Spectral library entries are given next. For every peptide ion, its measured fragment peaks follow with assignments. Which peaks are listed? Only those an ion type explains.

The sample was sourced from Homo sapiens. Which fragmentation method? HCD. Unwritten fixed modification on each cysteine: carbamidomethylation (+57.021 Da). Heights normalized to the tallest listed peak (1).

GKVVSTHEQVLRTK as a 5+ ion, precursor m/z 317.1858
110.071 Th, 0.510 <imm H>
116.071 Th, 0.316 <y2-NH3++>
129.102 Th, 1.000 <y1-H2O>
130.086 Th, 0.074 <y1-NH3>
161.092 Th, 0.176 <ST-CO internal>
186.123 Th, 0.932 <b2>
189.087 Th, 0.072 <ST internal>
239.113 Th, 0.266 <TH internal>
259.177 Th, 0.136 <y4++>
267.109 Th, 0.217 <HE internal>
267.180 Th, 0.549 <b3-H2O>
285.191 Th, 0.844 <b3>
337.529 Th, 0.526 <y8+++>
371.210 Th, 0.418 <y9+++>
387.237 Th, 0.068 <y3-NH3>
400.222 Th, 0.538 <y10+++>
404.260 Th, 0.322 <y3>
428.255 Th, 0.186 <y7-H2O++>
437.259 Th, 0.174 <y7++>
455.185 Th, 0.087 <STHE internal>
494.236 Th, 0.065 <HEQV internal>
497.280 Th, 0.171 <y8-NH3++>
499.331 Th, 0.198 <y4-H2O>
505.789 Th, 0.690 <y8++>
517.344 Th, 0.845 <y4>
556.313 Th, 0.089 <y9++>
599.830 Th, 0.154 <y10++>
616.412 Th, 0.335 <y5>
744.463 Th, 0.280 <y6>
873.511 Th, 0.289 <y7>
ID confidence: confident